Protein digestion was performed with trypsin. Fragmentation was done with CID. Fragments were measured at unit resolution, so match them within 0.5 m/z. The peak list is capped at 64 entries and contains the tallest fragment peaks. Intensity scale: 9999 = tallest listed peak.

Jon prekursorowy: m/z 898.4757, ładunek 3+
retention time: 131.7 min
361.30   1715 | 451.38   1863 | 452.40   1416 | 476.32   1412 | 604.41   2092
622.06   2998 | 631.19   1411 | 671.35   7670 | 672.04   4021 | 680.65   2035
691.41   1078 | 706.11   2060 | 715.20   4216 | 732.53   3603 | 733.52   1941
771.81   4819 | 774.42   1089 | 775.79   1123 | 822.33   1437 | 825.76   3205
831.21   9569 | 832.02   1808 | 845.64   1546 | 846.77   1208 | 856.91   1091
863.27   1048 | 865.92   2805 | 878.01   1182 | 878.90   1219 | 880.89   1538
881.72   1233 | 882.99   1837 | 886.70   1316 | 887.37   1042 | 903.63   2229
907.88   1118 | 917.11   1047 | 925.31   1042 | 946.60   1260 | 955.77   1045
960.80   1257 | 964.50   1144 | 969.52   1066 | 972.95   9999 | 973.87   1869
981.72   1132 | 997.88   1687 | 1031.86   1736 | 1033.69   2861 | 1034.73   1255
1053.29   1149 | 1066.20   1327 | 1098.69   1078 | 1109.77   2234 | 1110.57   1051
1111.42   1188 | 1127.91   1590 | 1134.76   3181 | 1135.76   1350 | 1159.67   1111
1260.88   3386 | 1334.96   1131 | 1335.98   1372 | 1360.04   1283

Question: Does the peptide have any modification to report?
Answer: Yep: a TMTpro tag on the N-terminus.

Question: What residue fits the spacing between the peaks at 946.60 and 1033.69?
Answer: The interval measures 87.09 and matches serine (S), residue mass 87.03.

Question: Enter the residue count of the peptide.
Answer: It contains 20 residues.

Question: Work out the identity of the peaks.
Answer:
  361.30 y2
  476.32 y3
  604.41 y4
  732.53 y5
  845.64 y6
  946.60 y7
  1033.69 y8
  1134.76 y9
  1334.96 y11
  903.63 b5
  1031.86 b6
  1260.88 b8
  1360.04 b9
  831.21 b12++
  925.31 b14++
  981.72 b15++
  1109.77 b17++
  886.70 b5-NH3
  715.20 b10-H2O++
  771.81 b11-H2O++
  972.95 b15-H2O++
  733.52 y5 isotope
  1034.73 y8 isotope
  1135.76 y9 isotope

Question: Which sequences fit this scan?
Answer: [+304.2071]-QEELVQQTVSLTSTLQQDWR (very strong, 99%)

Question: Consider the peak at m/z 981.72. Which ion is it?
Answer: At m/z 981.72: b15++, corresponding to the first 15 residues (QEELVQQTVSLTSTL), charge 2+.

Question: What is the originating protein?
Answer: Sperm-associated antigen 5 (SPAG5, Q96R06), residues 627 to 646.